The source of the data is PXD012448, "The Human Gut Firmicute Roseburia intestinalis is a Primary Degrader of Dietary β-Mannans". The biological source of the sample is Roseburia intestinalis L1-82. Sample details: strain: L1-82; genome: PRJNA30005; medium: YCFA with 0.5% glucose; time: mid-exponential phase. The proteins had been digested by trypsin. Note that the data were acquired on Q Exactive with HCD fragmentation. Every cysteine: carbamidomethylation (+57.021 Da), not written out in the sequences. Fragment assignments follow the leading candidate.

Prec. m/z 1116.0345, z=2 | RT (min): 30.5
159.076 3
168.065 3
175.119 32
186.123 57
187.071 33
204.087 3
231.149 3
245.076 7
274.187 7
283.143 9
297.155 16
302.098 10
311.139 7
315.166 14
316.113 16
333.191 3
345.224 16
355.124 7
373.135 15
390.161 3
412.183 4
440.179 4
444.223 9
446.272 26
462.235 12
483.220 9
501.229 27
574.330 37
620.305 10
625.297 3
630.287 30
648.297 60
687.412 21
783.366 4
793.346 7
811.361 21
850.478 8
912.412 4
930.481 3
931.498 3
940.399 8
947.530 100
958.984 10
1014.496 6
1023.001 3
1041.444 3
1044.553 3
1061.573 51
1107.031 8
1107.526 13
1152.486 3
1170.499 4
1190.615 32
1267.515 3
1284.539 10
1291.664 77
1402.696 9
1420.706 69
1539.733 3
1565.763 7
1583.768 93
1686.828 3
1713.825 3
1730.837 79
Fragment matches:
y1+	175.119
y2+	274.187
y3+	345.224
y4+	446.272
y5+	574.330
y6+	687.412
y7+	850.478
y8+	947.530
y9+	1061.573
y10+	1190.615
y11+	1291.664
y12+	1420.706
y13+	1583.768
y14+	1730.837
y17++	1023.001
b2+	187.071
b3+	316.113
b4+	373.135
b5+	501.229
b6+	648.297
b7+	811.361
b8+	940.399
b9+	1041.444
b10+	1170.499
b11+	1284.539
y9-NH3+	1044.553
y12-H2O+	1402.696
y13-H2O+	1565.763
y14-NH3+	1713.825
y17-NH3++	1014.496
b4-H2O+	355.124
b5-H2O+	483.220
b6-H2O+	630.287
b7-H2O+	793.346
b10-H2O+	1152.486
b11-NH3+	1267.515
a2+	159.076
a6+	620.305
a7+	783.366
a8+	912.412
parent-H2O++	1107.031
parent-NH3++	1107.526
internal-GK	186.123
internal-DE	245.076
internal-FY-CO	283.143
internal-EGK-H2O	297.155
internal-DEG	302.098
internal-FY	311.139
internal-EGK	315.166
internal-GKF	333.191
internal-FYE	440.179
internal-EGKF	462.235
Rank 1: ADEGKFYETENPYLQTAVR [0.99]
Chemical formula: C99H147N25O34 | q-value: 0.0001 | Observed mass: 2230.054 Da